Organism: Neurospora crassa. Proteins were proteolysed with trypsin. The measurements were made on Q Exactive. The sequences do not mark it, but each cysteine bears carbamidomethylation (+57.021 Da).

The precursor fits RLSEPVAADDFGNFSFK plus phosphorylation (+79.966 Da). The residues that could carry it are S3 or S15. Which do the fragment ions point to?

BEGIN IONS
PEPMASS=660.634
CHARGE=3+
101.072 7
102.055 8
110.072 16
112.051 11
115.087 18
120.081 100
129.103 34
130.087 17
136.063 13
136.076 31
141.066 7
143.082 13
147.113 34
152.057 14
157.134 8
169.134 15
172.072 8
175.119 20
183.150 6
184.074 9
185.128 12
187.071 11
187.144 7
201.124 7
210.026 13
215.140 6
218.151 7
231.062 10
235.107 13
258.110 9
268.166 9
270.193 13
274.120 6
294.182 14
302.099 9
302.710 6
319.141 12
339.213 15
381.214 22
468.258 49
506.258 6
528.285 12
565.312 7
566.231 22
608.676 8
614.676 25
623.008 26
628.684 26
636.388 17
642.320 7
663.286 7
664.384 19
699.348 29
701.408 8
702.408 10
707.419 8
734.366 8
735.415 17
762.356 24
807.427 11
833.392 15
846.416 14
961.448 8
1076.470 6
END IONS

b4 at 566.231, y6 at 699.348 and b6 at 762.356: consistent with S3, not with S15. The modification lies on S3, hence RLS(+79.97)EPVAADDFGNFSFK.

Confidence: 99%
Fragment ions: y1 = 147.113, y2 = 294.182, y3 = 381.214, y4 = 528.285, y5 = 642.320, y6 = 699.348, y7 = 846.416, y8 = 961.448, y9 = 1076.470, b2 = 270.193, b4 = 566.231, b5 = 663.286, b6 = 762.356, b7 = 833.392, y1-H2O = 129.103, y1-NH3 = 130.087, b3-H3PO4 = 339.213, b4-H3PO4 = 468.258, b5-H3PO4 = 565.312, b6-H3PO4 = 664.384, b7-H3PO4 = 735.415, a6 = 734.366, int. AA-CO = 115.087, int. AA = 143.082, int. GN = 172.072, int. AD = 187.071, int. DD = 231.062, int. FS = 235.107, int. AAD = 258.110, int. PVA = 268.166, int. ADD = 302.099, int. FGN = 319.141, E immonium = 102.055, F immonium = 120.081